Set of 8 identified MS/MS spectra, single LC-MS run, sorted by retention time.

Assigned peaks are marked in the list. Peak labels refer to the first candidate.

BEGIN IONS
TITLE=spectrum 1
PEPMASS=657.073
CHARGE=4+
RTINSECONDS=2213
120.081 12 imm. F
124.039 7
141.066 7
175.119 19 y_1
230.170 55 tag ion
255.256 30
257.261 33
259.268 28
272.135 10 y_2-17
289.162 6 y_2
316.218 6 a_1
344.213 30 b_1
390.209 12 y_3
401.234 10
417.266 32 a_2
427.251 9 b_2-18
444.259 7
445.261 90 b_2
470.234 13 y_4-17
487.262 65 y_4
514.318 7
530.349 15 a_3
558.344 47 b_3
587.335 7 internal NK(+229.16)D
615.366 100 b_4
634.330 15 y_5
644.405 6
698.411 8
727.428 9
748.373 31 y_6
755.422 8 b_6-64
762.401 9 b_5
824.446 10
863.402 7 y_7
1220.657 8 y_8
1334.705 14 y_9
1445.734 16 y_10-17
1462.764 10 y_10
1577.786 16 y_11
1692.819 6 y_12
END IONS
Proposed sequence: (+229.16)-NTLGM(+15.99)GNDDQNK(+229.16)DNFPTNR 99%
Modified residues: a TMT 6/10/11-plex tag on the N-terminus, oxidation on M5 and a TMT 6/10/11-plex tag on K12
Protein match: Uncharacterized protein (KIW84_077066, A0A9D4VZR4)
Stretches of unproven order: G6-N7

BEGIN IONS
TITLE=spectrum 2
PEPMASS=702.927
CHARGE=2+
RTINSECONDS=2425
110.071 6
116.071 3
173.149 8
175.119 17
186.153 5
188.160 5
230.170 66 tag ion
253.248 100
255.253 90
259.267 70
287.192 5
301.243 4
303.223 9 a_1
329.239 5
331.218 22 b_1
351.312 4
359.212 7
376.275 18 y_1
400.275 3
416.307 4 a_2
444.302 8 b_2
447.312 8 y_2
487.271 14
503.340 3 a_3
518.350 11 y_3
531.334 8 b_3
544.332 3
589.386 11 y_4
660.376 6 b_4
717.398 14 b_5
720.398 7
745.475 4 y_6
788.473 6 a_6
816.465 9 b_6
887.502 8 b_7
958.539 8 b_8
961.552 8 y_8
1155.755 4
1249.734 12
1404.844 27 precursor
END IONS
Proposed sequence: (+229.16)-TISEGVAAAK(+229.16) 99%
Modified residues: a TMT 6/10/11-plex tag on the N-terminus and a TMT 6/10/11-plex tag on K10
Stretches of unproven order: none

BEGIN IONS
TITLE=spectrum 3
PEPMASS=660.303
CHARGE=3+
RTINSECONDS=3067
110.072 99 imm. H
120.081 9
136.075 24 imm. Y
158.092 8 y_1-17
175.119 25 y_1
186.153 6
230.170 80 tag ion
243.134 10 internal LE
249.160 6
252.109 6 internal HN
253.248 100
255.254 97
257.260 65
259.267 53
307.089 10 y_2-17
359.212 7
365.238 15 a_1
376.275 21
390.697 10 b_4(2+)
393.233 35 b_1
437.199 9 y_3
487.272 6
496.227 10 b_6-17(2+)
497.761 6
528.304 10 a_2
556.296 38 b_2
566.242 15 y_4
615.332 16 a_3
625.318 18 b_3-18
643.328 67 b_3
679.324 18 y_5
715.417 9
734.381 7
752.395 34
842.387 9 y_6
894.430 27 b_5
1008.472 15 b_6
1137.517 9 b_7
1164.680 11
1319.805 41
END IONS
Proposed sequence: [+229.1629]-YYSHNNEYLEIC[+45.9877]R 90%
Protein match: 26S proteasome non-ATPase regulatory subunit 12 A, variant 2 (KIW84_071340, A0A9D4ZVW5)

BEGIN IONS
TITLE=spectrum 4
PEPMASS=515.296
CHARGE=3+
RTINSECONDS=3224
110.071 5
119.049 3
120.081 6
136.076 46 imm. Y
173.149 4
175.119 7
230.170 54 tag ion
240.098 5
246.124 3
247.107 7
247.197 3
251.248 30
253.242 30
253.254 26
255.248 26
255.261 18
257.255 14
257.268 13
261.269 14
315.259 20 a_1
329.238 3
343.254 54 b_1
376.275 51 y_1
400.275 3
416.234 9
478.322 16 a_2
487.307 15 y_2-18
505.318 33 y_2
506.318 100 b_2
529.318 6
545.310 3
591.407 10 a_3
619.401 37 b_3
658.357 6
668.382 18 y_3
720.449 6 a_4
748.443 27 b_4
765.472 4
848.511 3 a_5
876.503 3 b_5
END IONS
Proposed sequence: (+229.16)-LYIEQYEK(+229.16) 99%
Modified residues: a TMT 6/10/11-plex tag on the N-terminus and a TMT 6/10/11-plex tag on K8
Stretches of unproven order: none

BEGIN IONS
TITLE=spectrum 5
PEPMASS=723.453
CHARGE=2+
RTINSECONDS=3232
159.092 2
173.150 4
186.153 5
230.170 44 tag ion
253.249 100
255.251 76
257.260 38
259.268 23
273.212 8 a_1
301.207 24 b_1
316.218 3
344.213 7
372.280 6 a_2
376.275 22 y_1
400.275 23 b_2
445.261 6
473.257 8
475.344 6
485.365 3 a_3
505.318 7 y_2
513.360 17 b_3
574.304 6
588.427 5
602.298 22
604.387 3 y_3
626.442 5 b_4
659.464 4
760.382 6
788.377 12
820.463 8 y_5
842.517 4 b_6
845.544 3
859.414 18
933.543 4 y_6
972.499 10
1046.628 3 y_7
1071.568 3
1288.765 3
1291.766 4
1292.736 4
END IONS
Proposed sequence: (+229.16)-AVIISEVEK(+229.16) 99%
Modified residues: a TMT 6/10/11-plex tag on the N-terminus and a TMT 6/10/11-plex tag on K9
Protein match: Enoyl reductase (ER) domain-containing protein (KIW84_015518, A0A9D5BR15)
Stretches of unproven order: S5-E6
Probable co-eluting peptide: (+229.16)-NEEWALVK(+229.16) (2+), giving 473.257 (b_2); 475.344 (y_2); 588.427 (y_3); 602.298 (b_3); 659.464 (y_4); 788.377 (b_4); 845.544 (y_5); 859.414 (b_5); 972.499 (b_6); 1071.568 (b_7)

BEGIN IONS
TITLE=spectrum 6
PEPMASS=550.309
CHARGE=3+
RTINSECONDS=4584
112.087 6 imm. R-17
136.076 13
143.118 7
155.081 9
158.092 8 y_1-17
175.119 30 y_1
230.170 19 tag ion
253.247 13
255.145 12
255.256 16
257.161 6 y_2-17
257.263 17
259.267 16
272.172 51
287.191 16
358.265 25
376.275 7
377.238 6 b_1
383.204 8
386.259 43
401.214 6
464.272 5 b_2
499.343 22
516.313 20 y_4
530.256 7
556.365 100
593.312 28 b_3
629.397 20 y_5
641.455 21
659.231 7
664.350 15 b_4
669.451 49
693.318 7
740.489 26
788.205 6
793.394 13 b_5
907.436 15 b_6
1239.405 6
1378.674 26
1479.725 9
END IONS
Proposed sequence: (+229.16)-FSEAENLLEIVR 99%
Modified residues: a TMT 6/10/11-plex tag on the N-terminus
Protein match: Uncharacterized protein (KIW84_074098, A0A9D4VSV0)
Stretches of unproven order: E9-V11

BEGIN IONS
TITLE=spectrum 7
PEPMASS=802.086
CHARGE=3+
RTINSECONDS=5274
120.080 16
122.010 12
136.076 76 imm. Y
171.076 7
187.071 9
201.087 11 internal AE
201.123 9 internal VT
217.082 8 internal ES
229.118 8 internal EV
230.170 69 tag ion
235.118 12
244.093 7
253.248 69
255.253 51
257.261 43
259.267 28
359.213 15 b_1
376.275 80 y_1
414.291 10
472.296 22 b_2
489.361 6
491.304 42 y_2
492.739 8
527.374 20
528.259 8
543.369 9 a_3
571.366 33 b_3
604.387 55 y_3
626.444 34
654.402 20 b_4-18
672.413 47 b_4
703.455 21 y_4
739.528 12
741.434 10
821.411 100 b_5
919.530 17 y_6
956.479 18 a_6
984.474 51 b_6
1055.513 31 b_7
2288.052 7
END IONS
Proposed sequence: [+229.1629]-ELVTC[+45.9877]YAESTLSEVIDK[+229.1629] 90%
Protein match: CBS domain-containing protein (KIW84_058323, A0A9D4X4N2)

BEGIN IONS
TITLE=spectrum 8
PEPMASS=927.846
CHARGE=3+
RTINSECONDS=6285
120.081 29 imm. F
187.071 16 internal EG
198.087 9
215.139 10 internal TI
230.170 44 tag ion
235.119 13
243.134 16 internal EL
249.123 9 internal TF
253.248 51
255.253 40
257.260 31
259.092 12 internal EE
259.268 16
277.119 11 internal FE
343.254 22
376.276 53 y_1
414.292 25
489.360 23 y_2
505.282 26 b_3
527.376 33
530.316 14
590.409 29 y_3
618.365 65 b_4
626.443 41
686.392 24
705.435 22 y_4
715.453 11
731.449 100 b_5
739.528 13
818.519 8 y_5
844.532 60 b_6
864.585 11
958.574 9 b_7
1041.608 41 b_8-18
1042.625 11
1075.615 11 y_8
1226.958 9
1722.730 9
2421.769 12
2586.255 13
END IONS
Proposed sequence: (+229.16)-SSTIIINTFEELEGEALDTLK(+229.16) 99%
Modified residues: a TMT 6/10/11-plex tag on the N-terminus and a TMT 6/10/11-plex tag on K21
Protein match: Glycosyltransferase (KIW84_053246, A0A9D5AG26)
Stretches of unproven order: S1-T3, T8-E13, G14-A16

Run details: The sample was prepared from Lathyrus oleraceus subsp. oleraceus. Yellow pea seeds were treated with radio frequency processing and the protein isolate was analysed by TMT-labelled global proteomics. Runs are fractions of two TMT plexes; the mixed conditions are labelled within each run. The digesting enzyme was trypsin. Which instrument? Q Exactive.